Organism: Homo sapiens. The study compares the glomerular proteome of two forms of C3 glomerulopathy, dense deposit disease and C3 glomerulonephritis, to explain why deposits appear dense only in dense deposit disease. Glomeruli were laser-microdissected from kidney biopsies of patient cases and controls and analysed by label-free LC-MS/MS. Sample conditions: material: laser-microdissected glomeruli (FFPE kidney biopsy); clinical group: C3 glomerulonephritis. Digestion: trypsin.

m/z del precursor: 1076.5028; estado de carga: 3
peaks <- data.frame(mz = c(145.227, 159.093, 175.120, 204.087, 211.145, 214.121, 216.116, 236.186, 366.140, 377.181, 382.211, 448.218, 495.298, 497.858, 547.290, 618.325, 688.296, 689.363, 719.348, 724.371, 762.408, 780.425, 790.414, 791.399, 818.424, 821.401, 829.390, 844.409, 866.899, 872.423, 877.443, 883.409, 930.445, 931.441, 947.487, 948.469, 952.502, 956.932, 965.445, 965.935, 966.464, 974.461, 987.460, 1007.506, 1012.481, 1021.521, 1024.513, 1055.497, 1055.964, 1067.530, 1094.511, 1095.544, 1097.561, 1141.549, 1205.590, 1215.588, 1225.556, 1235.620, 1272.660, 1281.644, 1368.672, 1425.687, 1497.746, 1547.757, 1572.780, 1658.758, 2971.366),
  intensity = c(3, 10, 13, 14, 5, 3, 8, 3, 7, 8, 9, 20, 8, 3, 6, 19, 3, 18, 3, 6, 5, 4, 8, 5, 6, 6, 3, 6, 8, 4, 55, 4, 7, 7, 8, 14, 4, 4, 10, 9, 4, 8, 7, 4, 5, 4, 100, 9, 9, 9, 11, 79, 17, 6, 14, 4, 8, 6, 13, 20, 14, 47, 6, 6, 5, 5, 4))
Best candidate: [Carbamidomethyl]-WPNLIHEPLDQGNC[Carbamidomethyl]AGSWAFSTAAVASDR
Estimated confidence: low, 60%
Next best: WPNLIH[Carbamidomethyl]EPLDQGNC[Carbamidomethyl]AGSWAFSTAAVASDR - very low, 10%; none of these - very low, 30%
The peaks do not settle the modification site.
Measured neutral mass: 3226.487 Da
Assignments under the best match: 175.12 -> y1, 377.18 -> y3, 448.22 -> y4, 547.29 -> y5, 618.33 -> y6, 689.36 -> y7, 790.41 -> y8, 877.44 -> y9, 1024.51 -> y10, 1095.54 -> y11, 1281.64 -> y12, 1368.67 -> y13, 1425.69 -> y14, 818.42 -> b6, 947.49 -> b7, 1272.66 -> b10, 930.45 -> b16(2+), 1007.51 -> y10-NH3, 965.45 -> b17-NH3(2+), 216.12 -> a1, 211.15 -> internal PL, 159.09 -> immonium W